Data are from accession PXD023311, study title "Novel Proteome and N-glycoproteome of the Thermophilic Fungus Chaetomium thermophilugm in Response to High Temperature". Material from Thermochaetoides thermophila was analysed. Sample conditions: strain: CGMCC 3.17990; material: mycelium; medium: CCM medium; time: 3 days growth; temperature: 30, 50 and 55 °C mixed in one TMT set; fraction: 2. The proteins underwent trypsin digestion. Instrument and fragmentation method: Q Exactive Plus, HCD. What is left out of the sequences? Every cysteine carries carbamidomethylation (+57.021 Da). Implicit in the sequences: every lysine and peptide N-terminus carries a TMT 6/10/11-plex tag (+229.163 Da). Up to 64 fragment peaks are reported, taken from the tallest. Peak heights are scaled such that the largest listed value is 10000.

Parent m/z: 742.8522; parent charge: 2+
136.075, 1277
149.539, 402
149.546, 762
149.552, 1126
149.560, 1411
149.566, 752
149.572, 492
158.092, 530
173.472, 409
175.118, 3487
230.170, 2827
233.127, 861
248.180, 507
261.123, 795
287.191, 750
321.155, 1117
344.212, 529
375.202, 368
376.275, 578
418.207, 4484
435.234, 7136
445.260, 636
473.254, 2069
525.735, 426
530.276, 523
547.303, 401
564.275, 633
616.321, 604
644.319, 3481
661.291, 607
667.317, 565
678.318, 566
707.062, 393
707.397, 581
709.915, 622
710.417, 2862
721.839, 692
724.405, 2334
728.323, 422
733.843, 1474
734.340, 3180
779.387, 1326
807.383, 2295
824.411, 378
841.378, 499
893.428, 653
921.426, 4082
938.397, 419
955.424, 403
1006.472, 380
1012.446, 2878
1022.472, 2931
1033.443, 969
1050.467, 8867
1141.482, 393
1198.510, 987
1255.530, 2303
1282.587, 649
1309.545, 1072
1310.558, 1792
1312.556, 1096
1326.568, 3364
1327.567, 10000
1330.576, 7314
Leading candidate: GGEGNYNEPYR (0.99)
Chemical formula: C61[13C]4H94N17[15N]O22
Error: +0.3 ppm
Explained intensity: 59%
Bonds covered: 9 of 10
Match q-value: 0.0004
Organism: Chaetomium thermophilum
Observed mass: 1483.690 Da
Annotation: y1+ +R = 175.118 | y3+ +PY = 435.234 | y4+ +E = 564.275 | y5+ +N = 678.318 | y6+ +Y = 841.378 | y7+ +N = 955.424 | y8+ +G = 1012.446 | y9+ +E = 1141.482 | y10+ +G = 1198.510 | b1+ +G = 287.191 | b2+ +G = 344.212 | b3+ +E = 473.254 | b4+ +G = 530.276 | b5+ +N = 644.319 | b6+ +Y = 807.383 | b7+ +N = 921.426 | b8+ +E = 1050.467 | y1-NH3+ = 158.092 | y2-NH3+ = 321.155 | y3-NH3+ = 418.207 | y5-NH3+ = 661.291 | y7-NH3+ = 938.397 | b8-NH3+ = 1033.443 | a3+ = 445.260 | a5+ = 616.321 | a6+ = 779.387 | a7+ = 893.428 | a8+ = 1022.472 | precursor-H2O++ = 733.843 | precursor-NH3++ = 734.340 | int PY-CO = 233.127 | int PY = 261.123 | Imm-Y = 136.075 | tag ion = 230.170